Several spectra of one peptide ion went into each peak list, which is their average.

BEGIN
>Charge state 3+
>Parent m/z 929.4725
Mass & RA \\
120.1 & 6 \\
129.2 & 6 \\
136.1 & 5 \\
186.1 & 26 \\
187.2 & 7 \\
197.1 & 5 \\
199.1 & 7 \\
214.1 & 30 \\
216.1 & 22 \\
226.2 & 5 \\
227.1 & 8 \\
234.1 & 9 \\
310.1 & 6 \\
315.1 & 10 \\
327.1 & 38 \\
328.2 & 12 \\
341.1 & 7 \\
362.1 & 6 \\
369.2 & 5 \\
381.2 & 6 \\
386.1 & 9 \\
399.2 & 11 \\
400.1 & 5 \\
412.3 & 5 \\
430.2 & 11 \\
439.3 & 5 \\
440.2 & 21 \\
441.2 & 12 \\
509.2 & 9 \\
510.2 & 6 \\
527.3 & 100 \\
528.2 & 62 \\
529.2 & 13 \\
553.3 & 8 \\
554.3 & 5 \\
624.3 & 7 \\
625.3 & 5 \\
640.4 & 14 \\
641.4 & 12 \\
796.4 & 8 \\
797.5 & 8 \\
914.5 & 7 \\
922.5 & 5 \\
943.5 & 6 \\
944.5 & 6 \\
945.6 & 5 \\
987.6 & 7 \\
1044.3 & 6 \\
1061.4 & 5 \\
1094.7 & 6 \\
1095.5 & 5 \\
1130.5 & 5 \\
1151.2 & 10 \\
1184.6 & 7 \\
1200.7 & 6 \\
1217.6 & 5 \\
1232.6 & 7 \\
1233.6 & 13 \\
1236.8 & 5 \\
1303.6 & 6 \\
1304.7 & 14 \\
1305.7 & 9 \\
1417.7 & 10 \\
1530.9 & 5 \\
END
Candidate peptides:
- TNVAVLTILQ[Deamidated]QIGLHMQDGEFDNTK (0.40)
- TNVAVLTILQQ[Deamidated]IGLHMQDGEFDNTK (0.40)
Same sequence; the site is what is uncertain.
Assigned peaks (first sequence): [(120.1, "immonium F"), (129.2, "y1-H2O"), (199.1, "b2-NH3"), (216.1, "b2"), (315.1, "b3"), (362.1, "y3"), (369.2, "b4-NH3"), (386.1, "b4"), (527.3, "y9 2+"), (624.3, "y5"), (1184.6, "y10"), (1236.8, "y22 2+"), (1303.6, "y11-H2O")]

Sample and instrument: Sample organism: Zea mays. How were the ions fragmented? By HCD. Expect fragment mass errors of up to 0.5 m/z.